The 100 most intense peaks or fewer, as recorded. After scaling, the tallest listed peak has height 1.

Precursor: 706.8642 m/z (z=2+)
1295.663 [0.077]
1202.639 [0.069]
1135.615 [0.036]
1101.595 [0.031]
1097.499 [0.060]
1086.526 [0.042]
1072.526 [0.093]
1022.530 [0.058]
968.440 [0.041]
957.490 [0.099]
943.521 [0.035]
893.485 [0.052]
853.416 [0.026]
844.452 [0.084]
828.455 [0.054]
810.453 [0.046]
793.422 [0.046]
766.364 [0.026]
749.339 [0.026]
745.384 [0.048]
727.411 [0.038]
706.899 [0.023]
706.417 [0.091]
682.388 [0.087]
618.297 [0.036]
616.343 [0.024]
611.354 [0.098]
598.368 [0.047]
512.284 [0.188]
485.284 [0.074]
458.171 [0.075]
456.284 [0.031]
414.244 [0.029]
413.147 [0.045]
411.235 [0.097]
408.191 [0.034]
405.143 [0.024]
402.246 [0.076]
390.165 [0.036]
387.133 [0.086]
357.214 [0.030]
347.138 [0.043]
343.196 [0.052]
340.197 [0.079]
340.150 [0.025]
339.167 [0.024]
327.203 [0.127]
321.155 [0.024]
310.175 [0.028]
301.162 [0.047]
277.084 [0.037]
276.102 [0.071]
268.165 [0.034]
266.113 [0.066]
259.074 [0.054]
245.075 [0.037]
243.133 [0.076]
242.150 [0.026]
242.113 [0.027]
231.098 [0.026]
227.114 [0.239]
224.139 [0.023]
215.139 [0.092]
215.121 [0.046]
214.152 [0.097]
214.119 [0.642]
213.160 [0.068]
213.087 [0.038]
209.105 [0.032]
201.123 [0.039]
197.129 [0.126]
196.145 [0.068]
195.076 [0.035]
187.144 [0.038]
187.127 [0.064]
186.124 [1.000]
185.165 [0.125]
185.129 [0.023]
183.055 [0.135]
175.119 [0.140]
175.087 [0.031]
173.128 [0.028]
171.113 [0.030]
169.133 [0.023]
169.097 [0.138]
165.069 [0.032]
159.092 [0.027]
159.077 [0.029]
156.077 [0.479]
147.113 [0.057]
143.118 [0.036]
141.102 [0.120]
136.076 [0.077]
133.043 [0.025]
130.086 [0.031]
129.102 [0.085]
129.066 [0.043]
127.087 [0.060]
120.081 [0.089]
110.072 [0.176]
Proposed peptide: NVIEM[Oxidation]QAVTALAH
Est. probability: 99%
Chemical formula: C60H101N17O20S; Calculated mass: 1411.7130 Da; Error: +0.6 ppm; Share of listed intensity explained: 59%; Backbone bonds with an ion: 11 of 12; Observed mass: 1411.714 Da; Cleavage: one end was not made by the enzyme; Order not fixed by the main ion series: N1-V2
Annotated peaks:
y1	156.08
y2	227.11
y3	340.20
y4	411.24
y5	512.28
y6	611.35
y7	682.39
y8	810.45
y9	957.49
y10	1086.53
b2	214.12
b3	327.20
y2-H2O	209.11
y8-NH3	793.42
y9-CH4SO	893.49
y10-CH4SO	1022.53
y11-CH4SO	1135.62
b3-NH3	310.18
a2	186.12
internal AV-CO	143.12
internal AV	171.11
internal VT-CO	173.13
internal AL	185.13
internal VI-CO	185.17
internal VT	201.12
internal VI	213.16
internal IE-CO	215.14
internal IE	243.13
internal EM[Oxidation]-H2O	259.07
internal M[Oxidation]Q	276.10
internal EM[Oxidation]	277.08
internal AVTA	343.20
internal M[Oxidation]QA	347.14
internal TALA	357.21
internal EM[Oxidation]Q-H2O	387.13
internal EM[Oxidation]Q	405.14
immonium H	110.07
a2 isotope	187.13
b2 isotope	215.12

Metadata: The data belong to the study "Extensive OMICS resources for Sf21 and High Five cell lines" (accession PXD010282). Organisms in this study: Spodoptera frugiperda and Trichoplusia ni. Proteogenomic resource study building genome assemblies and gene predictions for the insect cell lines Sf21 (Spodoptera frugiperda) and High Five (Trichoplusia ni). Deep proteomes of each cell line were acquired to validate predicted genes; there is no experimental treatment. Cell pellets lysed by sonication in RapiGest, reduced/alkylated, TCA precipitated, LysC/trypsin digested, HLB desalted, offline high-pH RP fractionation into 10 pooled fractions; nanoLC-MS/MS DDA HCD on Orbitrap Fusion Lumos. Experimental condition: strain: Sf21; material: cells; extract: tryptic peptides, high pH reversed-phase prefractionated; method: MaxQuant Andromeda peak list, HCD FTMS. The protease here was trypsin. Note that fragments of known charge are reported as if singly charged.